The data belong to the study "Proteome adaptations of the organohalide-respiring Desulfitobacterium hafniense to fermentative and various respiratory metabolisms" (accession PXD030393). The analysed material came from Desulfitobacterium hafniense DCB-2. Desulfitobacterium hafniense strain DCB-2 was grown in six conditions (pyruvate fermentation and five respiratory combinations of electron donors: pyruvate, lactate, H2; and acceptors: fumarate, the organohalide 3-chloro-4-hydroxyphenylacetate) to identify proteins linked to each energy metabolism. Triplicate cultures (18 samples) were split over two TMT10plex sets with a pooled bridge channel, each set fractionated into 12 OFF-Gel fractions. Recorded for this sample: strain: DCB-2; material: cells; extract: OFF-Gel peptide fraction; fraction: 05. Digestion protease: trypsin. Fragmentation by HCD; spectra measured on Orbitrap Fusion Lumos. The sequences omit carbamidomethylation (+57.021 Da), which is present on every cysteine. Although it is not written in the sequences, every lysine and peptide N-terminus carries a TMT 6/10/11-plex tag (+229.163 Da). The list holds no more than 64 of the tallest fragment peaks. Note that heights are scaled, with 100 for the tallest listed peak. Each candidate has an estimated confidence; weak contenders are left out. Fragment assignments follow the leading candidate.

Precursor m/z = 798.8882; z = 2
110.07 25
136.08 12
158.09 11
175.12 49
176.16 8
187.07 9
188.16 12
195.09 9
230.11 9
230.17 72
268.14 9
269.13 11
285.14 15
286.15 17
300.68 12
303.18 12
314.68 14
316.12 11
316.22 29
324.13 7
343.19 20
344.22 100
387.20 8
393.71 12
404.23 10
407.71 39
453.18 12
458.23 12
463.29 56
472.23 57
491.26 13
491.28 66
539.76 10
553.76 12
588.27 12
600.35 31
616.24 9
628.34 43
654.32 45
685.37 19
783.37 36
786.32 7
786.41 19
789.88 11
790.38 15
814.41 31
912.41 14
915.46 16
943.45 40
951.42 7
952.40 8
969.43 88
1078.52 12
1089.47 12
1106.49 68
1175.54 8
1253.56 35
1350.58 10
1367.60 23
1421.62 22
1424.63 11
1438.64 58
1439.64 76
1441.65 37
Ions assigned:
110.07	immonium H
136.08	immonium Y
158.09	y1-NH3
175.12	y1
187.07	int(GE)
195.09	int(HG)
230.11	int(TQ)
230.17	whole tag
285.14	int(FH)
286.15	y2-NH3
303.18	y2
316.12	int(GEE)
316.22	a1
324.13	int(HGE)
344.22	b1
387.20	y3-NH3
404.23	y3
407.71	b5^2+
453.18	int(HGEE)
463.29	a2
472.23	b6^2+
491.26	y4
491.28	b2
553.76	b7^2+
588.27	b8-H2O^2+
600.35	a3
628.34	b3
654.32	y5
685.37	b4
783.37	y6
786.41	a5
789.88	p-H2O^2+
790.38	p-NH3^2+
814.41	b5
912.41	y7
915.46	a6
943.45	b6
951.42	y8-H2O
952.40	y8-NH3
969.43	y8
1175.54	b8-H2O
1253.56	y10
Putative peptide: NFHGEEYSTQR
Reliability: 99%
Lower-ranked matches: nothing close
Mods: only the fixed ones
Calculated monoisotopic mass: 1595.7531 Da
Share of listed intensity explained: 71%
Organism: Desulfitobacterium hafniense
Measured neutral mass: 1595.762 Da